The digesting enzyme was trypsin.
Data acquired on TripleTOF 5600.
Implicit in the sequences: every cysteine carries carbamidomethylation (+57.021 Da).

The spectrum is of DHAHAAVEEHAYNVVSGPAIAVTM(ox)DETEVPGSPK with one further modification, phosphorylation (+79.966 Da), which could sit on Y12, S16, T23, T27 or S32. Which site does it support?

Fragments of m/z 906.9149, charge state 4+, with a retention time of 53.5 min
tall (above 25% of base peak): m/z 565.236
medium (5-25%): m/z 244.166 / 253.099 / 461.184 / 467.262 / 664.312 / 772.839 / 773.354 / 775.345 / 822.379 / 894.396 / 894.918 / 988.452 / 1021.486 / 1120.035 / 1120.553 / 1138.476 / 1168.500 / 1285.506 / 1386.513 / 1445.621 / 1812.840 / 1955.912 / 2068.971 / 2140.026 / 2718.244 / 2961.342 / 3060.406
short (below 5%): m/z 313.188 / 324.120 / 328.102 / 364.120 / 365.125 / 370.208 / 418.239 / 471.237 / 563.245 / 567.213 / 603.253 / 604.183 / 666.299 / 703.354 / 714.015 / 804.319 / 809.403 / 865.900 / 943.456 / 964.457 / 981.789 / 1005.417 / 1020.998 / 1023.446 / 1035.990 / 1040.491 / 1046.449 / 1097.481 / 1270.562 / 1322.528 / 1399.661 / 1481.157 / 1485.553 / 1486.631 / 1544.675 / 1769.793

The modification is placed on S32, which gives DHAHAAVEEHAYNVVSGPAIAVTM(ox)DETEVPGS(ph)PK. Agreement with y5 at 565.236, y6 at 664.312 and b29 at 3060.406 is found for S32 but not for T27. The evidence from y5 at 565.236, y6 at 664.312 and b29 at 3060.406 fits S32 and not T23. The evidence from y5 at 565.236, y6 at 664.312 and b29 at 3060.406 fits S32 and not S16.

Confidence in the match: 0.99
Peak annotations: 244.166 is y2, 565.236 is y5, 664.312 is y6, 894.396 is y8, 1023.446 is y9, 1138.476 is y10, 1285.506 is y11, 461.184 is b4, 603.253 is b6, 1097.481 is b10, 1168.500 is b11, 666.299 is b12++, 1445.621 is b13, 1544.675 is b14, 772.839 is b14++, 822.379 is b15++, 865.900 is b16++, 1955.912 is b19, 2068.971 is b20, 2140.026 is b21, 714.015 is b21+++, 1120.035 is b22++, 2961.342 is b28, 1481.157 is b28++, 3060.406 is b29, 313.188 is y3-H3PO4, 370.208 is y4-H3PO4, 467.262 is y5-H3PO4, 775.345 is y7-H2O, 1005.417 is y9-H2O, 1040.491 is y10-H3PO4, 1769.793 is b17-H2O, 364.120 is TM(ox)D internal